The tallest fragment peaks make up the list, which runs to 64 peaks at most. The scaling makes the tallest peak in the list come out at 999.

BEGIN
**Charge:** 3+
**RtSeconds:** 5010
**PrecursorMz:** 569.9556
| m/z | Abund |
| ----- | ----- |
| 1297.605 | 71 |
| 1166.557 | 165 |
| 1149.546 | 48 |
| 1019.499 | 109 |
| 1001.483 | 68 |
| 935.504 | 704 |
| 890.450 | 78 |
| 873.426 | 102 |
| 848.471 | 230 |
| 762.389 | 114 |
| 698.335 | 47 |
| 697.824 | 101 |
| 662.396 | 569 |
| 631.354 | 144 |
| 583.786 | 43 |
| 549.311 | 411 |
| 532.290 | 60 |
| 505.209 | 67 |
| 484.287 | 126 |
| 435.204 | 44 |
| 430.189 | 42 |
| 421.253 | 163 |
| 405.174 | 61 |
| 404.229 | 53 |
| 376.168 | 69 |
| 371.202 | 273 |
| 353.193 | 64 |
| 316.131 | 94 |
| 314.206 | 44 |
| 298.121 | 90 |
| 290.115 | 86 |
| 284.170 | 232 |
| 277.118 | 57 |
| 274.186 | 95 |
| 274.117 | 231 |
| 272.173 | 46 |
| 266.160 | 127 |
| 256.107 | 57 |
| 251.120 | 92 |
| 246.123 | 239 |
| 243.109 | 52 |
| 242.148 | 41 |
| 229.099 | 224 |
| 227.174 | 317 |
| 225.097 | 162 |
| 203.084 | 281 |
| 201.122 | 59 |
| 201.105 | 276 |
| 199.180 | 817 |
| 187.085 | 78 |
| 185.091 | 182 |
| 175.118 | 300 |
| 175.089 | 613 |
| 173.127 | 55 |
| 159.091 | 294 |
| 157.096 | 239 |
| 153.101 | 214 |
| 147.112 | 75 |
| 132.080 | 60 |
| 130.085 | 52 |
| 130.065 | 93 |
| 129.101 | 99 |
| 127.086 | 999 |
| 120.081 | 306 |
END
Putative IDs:
#1 ILSPMFEQMFLSHK [near certain, 99%]
Formula: C79H122N18O20S2; Calculated mass: 1706.8524 Da; Bond coverage: 12 of 13; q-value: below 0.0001; Protein: Putative Patatin-like phospholipase (NITMOv2_3043, A0A0K2GER8)
Ions assigned: imm(F) = 120.081; y1-H2O = 129.101; y1-NH3 = 130.085; y1 = 147.112; a2 = 199.180; b2 = 227.174; y2-H2O = 266.160; y2 = 284.170; internal SPM-H2O = 298.121; b3 = 314.206; internal SPM = 316.131; y3-H2O = 353.193; y3 = 371.202; internal PMF = 376.168; internal FEQ = 405.174; y4 = 484.287; internal PMFE = 505.209; y9++ = 583.786; y5 = 631.354; y11++ = 697.824; y6 = 762.389; y7-NH3 = 873.426; y7 = 890.450; y8-H2O = 1001.483; y8 = 1019.499; y9-NH3 = 1149.546; y9 = 1166.557; y10 = 1297.605
Probably co-isolated: AMSWLQFVR/2 at m/z 569.29, with y1 = 175.118; b2 = 203.084; y2 = 274.186; b3 = 290.115; y3 = 421.253; y4 = 549.311; y5 = 662.396; y6 = 848.471; y7 = 935.504

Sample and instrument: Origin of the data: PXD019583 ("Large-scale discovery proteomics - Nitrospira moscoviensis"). The specimen is from Nitrospira moscoviensis. The sample: run type: fraction series; strain: M-1; genome: NZ_CP011801.1; material: cells; medium: NOB mineral salts medium with nitrite; setting: membrane bioreactor, steady state; extract: soluble protein fraction, high pH reversed-phase fractionated; fraction: high pH fraction 8. The protease here was trypsin. The instrument in this experiment was Q Exactive.